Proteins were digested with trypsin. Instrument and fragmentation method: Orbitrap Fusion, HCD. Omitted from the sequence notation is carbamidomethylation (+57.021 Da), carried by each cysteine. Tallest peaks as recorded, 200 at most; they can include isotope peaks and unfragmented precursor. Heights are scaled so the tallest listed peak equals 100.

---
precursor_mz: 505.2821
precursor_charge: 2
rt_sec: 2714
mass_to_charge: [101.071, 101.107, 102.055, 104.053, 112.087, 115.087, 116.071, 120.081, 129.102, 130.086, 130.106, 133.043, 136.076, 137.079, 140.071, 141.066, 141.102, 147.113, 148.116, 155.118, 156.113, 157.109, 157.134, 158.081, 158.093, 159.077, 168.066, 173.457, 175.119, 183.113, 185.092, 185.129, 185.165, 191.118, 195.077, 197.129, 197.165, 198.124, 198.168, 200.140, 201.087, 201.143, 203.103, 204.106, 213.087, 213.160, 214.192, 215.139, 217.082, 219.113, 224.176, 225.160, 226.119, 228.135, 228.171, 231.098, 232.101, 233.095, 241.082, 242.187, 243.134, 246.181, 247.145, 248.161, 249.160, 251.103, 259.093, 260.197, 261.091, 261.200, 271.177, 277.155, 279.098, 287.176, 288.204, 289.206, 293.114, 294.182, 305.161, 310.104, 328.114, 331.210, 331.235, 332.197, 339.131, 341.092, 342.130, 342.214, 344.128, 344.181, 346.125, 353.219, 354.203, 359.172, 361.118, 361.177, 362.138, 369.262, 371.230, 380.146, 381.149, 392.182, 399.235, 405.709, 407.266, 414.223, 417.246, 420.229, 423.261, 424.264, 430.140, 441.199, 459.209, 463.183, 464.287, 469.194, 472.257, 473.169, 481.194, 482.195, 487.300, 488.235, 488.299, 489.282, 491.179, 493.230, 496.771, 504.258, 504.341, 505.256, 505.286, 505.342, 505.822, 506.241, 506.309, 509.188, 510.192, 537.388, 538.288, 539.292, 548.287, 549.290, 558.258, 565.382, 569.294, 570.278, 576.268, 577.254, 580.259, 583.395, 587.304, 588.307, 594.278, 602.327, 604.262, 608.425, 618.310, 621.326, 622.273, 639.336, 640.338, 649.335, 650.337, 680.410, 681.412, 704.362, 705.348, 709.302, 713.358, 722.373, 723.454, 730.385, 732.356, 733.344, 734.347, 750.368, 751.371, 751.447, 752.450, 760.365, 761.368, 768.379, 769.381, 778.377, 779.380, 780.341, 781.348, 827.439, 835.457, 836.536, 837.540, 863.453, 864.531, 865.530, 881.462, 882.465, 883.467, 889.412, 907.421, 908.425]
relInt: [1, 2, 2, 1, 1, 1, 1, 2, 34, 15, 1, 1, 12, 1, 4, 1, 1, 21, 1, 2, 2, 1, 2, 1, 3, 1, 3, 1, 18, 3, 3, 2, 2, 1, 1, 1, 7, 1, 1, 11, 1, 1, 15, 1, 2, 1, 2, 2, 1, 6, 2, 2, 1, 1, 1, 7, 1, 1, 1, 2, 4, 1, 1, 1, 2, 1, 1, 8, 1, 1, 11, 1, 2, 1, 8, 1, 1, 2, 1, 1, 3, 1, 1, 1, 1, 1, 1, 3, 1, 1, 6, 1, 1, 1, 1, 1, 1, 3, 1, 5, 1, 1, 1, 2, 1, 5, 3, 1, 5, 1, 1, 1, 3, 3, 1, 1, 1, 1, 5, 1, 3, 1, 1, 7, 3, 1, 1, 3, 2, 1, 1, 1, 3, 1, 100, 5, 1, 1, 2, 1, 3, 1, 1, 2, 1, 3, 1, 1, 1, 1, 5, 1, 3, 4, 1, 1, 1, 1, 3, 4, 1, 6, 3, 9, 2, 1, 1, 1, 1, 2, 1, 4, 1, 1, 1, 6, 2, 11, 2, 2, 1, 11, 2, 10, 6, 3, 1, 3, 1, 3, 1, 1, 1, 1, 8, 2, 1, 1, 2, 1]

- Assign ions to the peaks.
  101.107 is a1; 102.055 is imm E; 129.102 is y1-18; 130.086 is y1-17; 130.106 is y1-18 iso1; 136.076 is imm Y; 137.079 is imm Y iso1; 147.113 is y1; 148.116 is y1 iso1; 214.192 is a2; 224.176 is b2-18; 225.160 is b2-17; 242.187 is b2; 260.197 is y2; 261.200 is y2 iso1; 328.114 is internal ETD-18; 344.181 is internal IET; 346.125 is internal ETD; 353.219 is b3-18; 354.203 is b3-17; 362.138 is internal TDY-18; 371.230 is b3; 380.146 is internal TDY; 381.149 is internal TDY iso1; 392.182 is internal DYI; 423.261 is y3; 424.264 is y3 iso1; 459.209 is internal IETD; 493.230 is internal TDYI; 496.771 is precursor-17^2; 505.286 is precursor^2; 509.188 is internal ETDY; 510.192 is internal ETDY iso1; 538.288 is y4; 539.292 is y4 iso1; 569.294 is b5-18; 570.278 is b5-17; 587.304 is b5; 588.307 is b5 iso1; 621.326 is y5-18; 639.336 is y5; 640.338 is y5 iso1; 722.373 is a6; 732.356 is b6-18; 733.344 is b6-17; 734.347 is b6-17 iso1; 750.368 is b6; 751.371 is b6 iso1; 768.379 is y6; 769.381 is y6 iso1; 835.457 is a7; 863.453 is b7; 881.462 is y7; 882.465 is y7 iso1; 883.467 is y7 iso2

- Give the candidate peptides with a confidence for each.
  1. KIETDYIK [99%]

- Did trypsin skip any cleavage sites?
  1 in total, after K1.

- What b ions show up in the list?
  b2, b3, b5, b6 and b7.